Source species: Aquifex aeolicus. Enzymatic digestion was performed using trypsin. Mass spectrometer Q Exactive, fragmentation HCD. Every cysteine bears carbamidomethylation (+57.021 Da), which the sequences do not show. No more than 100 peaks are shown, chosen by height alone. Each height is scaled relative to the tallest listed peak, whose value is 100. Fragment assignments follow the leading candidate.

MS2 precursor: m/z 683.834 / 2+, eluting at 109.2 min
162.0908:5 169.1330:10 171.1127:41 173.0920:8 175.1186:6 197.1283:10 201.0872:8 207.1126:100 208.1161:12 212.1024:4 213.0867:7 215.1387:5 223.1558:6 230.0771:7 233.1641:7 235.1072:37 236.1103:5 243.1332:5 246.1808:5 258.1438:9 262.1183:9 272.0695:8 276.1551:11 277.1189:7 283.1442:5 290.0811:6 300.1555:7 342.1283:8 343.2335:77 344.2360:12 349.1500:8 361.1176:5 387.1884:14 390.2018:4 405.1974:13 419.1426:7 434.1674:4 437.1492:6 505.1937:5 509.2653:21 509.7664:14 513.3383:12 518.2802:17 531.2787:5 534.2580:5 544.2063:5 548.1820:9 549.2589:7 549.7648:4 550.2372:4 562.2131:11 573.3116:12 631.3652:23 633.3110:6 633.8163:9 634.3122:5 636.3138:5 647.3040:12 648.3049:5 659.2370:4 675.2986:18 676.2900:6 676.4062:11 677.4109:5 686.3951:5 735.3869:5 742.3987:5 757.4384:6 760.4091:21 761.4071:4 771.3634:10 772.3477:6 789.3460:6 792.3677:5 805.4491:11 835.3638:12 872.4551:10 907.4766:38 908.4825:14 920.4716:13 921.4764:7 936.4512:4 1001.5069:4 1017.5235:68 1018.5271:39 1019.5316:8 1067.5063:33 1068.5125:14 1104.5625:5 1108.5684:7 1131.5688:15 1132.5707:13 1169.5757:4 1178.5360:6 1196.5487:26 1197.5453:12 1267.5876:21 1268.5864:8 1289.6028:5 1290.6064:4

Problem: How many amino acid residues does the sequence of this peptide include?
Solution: 11 amino acid residues.

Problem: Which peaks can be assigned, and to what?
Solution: 276.16: y2+ | 405.20: y3+ | 518.28: y4+ | 631.37: y5+ | 760.41: y6+ | 907.48: y7+ | 1067.51: y8+ | 534.26: y8++ | 1196.55: y9+ | 1267.59: y10+ | 171.11: b2+ | 300.16: b3+ | 258.14: y2-H2O+ | 387.19: y3-H2O+ | 742.40: y6-H2O+ | 1178.54: y9-H2O+ | 361.12: internal AEC | 390.20: internal FEL | 437.15: internal ECF | 761.41: y6+ isotope | 908.48: y7+ isotope | 1068.51: y8+ isotope | 1197.55: y9+ isotope | 1268.59: y10+ isotope

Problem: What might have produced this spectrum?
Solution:
  VAECFELLEEK	0.99
Likely also present: SFNPDEYGIPVK (2+, m/z 683.34): 235.11: b2+ | 246.18: y2+ | 343.23: y3+ | 349.15: b3+ | 513.34: y5+ | 676.41: y6+ | 805.45: y7+ | 920.47: y8+ | 1017.52: y9+ | 1131.57: y10+